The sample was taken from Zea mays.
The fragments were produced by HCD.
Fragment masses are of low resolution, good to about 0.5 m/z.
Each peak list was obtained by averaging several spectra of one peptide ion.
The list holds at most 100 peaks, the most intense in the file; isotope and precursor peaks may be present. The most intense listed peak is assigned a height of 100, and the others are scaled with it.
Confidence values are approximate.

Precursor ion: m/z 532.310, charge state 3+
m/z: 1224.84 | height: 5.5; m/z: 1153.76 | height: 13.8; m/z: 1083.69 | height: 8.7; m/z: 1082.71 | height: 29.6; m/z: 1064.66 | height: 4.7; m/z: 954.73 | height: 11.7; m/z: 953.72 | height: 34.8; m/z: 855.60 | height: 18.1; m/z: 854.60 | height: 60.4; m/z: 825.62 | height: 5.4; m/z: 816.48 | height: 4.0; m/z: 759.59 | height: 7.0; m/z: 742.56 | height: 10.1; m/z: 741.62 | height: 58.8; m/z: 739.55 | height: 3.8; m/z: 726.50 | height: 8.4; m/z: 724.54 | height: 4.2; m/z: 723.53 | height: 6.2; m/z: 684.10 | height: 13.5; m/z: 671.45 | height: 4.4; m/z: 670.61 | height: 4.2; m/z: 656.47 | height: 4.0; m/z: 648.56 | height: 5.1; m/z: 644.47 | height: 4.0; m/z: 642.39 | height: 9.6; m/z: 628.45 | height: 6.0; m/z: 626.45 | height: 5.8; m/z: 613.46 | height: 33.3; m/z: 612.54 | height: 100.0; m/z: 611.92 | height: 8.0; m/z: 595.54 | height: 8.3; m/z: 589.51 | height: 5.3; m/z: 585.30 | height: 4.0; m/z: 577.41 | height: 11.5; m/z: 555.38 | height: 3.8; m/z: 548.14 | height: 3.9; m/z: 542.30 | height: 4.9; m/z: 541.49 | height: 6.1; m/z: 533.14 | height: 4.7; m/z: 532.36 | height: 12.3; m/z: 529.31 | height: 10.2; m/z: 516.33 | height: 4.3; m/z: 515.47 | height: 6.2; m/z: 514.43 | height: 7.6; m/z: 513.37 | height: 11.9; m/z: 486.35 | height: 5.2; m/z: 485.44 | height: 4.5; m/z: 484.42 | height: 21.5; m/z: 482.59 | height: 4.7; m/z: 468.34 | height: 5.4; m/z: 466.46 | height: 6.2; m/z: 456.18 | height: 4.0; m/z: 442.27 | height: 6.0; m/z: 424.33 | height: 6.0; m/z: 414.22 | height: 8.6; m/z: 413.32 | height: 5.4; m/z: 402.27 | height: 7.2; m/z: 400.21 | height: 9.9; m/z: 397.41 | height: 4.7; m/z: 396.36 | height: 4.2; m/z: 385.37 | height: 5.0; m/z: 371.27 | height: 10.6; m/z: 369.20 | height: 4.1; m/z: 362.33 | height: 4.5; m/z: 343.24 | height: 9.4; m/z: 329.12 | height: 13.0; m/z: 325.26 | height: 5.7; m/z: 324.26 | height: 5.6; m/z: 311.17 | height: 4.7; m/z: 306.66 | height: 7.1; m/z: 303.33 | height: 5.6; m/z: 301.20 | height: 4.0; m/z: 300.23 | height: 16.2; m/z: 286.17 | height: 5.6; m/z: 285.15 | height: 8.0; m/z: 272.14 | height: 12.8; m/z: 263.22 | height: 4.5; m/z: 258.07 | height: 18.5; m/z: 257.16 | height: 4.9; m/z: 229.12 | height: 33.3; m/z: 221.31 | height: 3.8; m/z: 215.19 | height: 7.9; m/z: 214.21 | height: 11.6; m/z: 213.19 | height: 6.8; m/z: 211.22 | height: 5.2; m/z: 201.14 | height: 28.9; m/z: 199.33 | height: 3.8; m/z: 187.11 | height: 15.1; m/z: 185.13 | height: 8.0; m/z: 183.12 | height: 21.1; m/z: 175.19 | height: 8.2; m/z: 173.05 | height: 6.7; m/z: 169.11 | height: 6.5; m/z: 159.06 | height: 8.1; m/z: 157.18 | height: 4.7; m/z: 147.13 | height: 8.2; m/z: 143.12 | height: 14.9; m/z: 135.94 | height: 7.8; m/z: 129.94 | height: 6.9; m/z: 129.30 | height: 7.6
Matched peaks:
* 147.13 = y(1) +K
* 303.33 = y(2) +R
* 402.27 = y(3) +V
* 612.54 = y(5) +PL
* 854.60 = y(7) +LE
* 953.72 = y(8) +V
* 1082.71 = y(9) +E
* 1153.76 = y(10) +A
* 577.41 = y(10)++
* 1224.84 = y(11) +A
* 648.56 = y(12)++ +A
* 684.10 = y(13)++ +A
* 229.12 = b(2) +ID
* 300.23 = b(3) +A
* 442.27 = b(5) +AA
* 513.37 = b(6) +A
* 642.39 = b(7) +E
* 595.54 = y(5)-NH3
* 211.22 = b(2)-H2O
* 424.33 = b(5)-H2O
* 201.14 = a(2)
* 343.24 = a(4)
* 371.27 = b(4) or b(8)++
* 741.62 = y(6) or y(14)++
* 613.46 = y(5) isotope
* 855.60 = y(7) isotope
* 954.73 = y(8) isotope
* 1083.69 = y(9) isotope
Match: IDAAAAEVLEPLVRK, probability 99%
Formula: C71H123N19O22
Theoretical neutral mass: 1593.9090 Da
Explained intensity: 53%
Residues whose order the peaks leave open: I1-D2, L9-E10, P11-L12